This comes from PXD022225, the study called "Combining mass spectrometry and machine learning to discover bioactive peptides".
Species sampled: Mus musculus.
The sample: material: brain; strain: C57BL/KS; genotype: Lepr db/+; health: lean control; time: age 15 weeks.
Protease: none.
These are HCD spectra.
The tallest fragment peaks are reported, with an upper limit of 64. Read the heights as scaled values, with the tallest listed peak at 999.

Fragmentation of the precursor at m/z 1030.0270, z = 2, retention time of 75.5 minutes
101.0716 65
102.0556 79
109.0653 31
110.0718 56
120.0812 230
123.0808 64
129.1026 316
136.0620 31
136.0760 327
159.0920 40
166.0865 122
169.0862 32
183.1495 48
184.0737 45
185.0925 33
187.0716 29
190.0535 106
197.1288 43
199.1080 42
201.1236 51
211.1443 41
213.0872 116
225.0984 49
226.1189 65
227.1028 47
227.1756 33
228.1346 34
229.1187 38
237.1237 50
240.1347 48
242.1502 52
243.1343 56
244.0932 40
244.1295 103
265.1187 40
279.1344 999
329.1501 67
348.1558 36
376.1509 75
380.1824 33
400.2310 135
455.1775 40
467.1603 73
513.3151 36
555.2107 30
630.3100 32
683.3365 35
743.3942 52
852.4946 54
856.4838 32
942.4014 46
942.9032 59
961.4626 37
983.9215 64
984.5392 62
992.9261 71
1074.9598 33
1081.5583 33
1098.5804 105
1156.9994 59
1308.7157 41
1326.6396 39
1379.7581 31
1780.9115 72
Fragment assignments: 279.1344 = y2 +PY; 380.1824 = y3 +T; 961.4626 = y9; 630.3100 = b6; 743.3942 = b7 +I; 856.4838 = b8 +L; 984.5392 = b9 +Q; 1098.5804 = b10 +N; 1308.7157 = b12 +PL; 1379.7581 = b13 +A; 1780.9115 = b17; 1081.5583 = b10-17; 101.0716 = immonium Q; 102.0556 = immonium E; 136.0760 = immonium Y
Rank 1: LKADSDILQNPLAENGTPY 99%
Modifications: none; Chemical formula: C90H143N23O32; Precursor mass error: +6.1 ppm; Share of listed intensity explained: 39%; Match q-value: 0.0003; Protein's organism: Mus musculus; Observed mass: 2058.039 Da; Stretches of unproven order: L1-D6, P11-L12, E14-G16, P18-Y19